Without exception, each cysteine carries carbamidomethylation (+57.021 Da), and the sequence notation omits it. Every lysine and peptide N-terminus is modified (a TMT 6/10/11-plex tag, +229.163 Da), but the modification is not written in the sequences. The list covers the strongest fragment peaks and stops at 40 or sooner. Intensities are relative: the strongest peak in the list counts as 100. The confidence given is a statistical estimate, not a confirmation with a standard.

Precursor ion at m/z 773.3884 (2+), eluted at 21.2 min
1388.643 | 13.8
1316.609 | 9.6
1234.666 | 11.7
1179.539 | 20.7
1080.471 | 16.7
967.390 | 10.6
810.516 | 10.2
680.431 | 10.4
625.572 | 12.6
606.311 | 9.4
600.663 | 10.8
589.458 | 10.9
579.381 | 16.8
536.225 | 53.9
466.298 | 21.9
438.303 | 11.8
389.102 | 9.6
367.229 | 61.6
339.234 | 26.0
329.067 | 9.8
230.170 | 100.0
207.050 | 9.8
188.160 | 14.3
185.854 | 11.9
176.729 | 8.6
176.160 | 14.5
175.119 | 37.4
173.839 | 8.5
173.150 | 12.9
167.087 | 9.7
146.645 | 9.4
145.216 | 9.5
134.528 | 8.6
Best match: HVLTGSADNSCR (confidence 99%)
Chemical formula: C59[13C]4H105N20[15N]O22S; Intensity explained: 65%; Backbone bonds with an ion: 7 of 11; Order taken from the database: G5-D8, N9-S10
Fragment matches: y1 (175.119), cleaved tag (230.170), a1 (339.234), b1 (367.229), a2 (438.303), b2 (466.298), y4 (536.225), b3 (579.381), b10(2+) (606.311), b4 (680.431), y9 (967.390), y10 (1080.471), y11 (1179.539)

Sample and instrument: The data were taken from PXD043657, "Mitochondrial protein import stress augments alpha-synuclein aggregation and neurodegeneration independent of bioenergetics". The analysed material came from Mus musculus. Proteins were cut into peptides with trypsin. Acquisition was done on Orbitrap Fusion Lumos.